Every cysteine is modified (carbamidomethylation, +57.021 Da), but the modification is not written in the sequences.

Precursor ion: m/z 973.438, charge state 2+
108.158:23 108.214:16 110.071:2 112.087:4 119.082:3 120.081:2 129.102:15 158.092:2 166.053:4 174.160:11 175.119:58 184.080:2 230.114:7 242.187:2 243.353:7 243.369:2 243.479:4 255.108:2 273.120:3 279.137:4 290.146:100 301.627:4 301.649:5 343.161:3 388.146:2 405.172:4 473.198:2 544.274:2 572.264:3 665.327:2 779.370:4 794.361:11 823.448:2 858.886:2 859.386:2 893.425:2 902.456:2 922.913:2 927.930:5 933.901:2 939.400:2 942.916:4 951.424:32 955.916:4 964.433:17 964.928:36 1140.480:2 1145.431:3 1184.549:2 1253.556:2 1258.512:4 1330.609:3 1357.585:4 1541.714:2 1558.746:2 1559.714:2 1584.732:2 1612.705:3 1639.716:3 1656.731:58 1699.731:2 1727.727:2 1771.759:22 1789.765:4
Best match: not identified

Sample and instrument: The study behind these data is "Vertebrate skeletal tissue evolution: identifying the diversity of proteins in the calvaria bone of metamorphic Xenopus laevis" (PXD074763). Origin (species): Xenopus laevis. Recorded for this sample: material: calvaria bone (frontoparietal); time: stage NF60 (metamorphic tadpole). The digestion used trypsin. MS instrument: Q Exactive HF-X | fragmentation: HCD.